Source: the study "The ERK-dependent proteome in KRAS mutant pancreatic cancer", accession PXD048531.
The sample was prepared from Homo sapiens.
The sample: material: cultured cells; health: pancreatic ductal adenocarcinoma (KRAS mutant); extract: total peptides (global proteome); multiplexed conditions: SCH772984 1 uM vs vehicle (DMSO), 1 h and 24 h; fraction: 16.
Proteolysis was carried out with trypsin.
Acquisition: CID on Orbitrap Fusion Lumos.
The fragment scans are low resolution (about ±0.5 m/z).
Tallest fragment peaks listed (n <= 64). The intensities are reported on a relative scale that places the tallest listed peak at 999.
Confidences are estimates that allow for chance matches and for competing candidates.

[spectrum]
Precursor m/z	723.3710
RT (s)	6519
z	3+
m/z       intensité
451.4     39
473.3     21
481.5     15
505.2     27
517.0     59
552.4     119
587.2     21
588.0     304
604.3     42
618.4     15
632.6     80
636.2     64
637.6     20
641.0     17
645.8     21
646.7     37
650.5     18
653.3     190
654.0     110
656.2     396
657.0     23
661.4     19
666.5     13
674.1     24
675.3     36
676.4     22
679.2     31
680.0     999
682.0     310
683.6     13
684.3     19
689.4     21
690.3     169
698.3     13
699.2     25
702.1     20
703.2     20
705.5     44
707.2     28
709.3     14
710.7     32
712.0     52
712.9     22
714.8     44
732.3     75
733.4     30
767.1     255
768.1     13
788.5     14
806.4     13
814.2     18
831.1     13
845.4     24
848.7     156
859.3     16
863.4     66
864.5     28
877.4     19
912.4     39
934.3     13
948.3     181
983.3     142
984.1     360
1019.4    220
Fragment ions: 473.3 y5; 636.2 y6; 863.4 y9; 552.4 b8²⁺; 588.0 b9²⁺; 653.3 b10²⁺; 682.0 b11²⁺; 767.1 b13²⁺; 848.7 b14²⁺; 948.3 b16²⁺; 983.3 b17²⁺; 1019.4 b18²⁺; 864.5 y9+i
Top hit: [TMTpro]-NINADEAAAMGAVYQAAAL
Confidence: 0.90
Monoisotopic mass: 2167.0904 Da
Intensity explained: 39%
Cleavages seen: 9 of 18
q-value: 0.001
Protein's organism: Homo sapiens
Measured neutral mass: 2167.091 Da
Order not shown by the fragments: N1-A8, A12-V13, Q15-A16